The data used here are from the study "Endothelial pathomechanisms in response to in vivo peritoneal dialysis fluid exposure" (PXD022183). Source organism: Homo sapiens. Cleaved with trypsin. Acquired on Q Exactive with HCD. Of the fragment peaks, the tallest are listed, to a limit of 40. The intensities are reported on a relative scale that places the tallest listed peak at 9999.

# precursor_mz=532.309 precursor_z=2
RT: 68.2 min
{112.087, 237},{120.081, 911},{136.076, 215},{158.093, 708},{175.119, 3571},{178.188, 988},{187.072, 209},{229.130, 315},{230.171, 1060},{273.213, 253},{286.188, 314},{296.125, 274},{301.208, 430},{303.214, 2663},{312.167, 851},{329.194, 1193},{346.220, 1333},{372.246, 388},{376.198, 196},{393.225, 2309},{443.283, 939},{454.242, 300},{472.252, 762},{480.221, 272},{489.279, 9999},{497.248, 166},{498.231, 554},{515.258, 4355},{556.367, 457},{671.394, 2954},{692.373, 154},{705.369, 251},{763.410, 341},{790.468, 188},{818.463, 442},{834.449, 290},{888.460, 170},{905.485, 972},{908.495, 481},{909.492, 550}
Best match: (+229.16)-AAALDFAR (confidence 0.99)
PTMs: a TMT 6/10/11-plex tag on the N-terminus
Chemical formula: C45[13C]4H79N12[15N]O13
Calculated mass: 1062.6025 Da
Intensity explained: 37%
Backbone bonds with an ion: 7 of 7
Source protein: SH2B adapter protein 1 (SH2B1, Q9NRF2)
Protein positions: 36-43
Residues whose order the peaks leave open: none
Fragment assignments:
{112.087, 237} "imm(R-NH3)",{120.081, 911} "imm(F)",{136.076, 215} "none",{158.093, 708} "y1-NH3",{175.119, 3571} "y1",{178.188, 988} "none",{187.072, 209} "none",{229.130, 315} "y2-NH3",{230.171, 1060} "whole tag",{273.213, 253} "a1",{286.188, 314} "none",{296.125, 274} "none",{301.208, 430} "b1",{303.214, 2663} "none",{312.167, 851} "none",{329.194, 1193} "none",{346.220, 1333} "none",{372.246, 388} "b2",{376.198, 196} "y3-NH3",{393.225, 2309} "y3",{443.283, 939} "b3",{454.242, 300} "none",{472.252, 762} "none",{480.221, 272} "none",{489.279, 9999} "none",{497.248, 166} "none",{498.231, 554} "none",{515.258, 4355} "none",{556.367, 457} "b4",{671.394, 2954} "b5",{692.373, 154} "y6",{705.369, 251} "none",{763.410, 341} "y7",{790.468, 188} "a6",{818.463, 442} "b6",{834.449, 290} "none",{888.460, 170} "none",{905.485, 972} "none",{908.495, 481} "none",{909.492, 550} "none"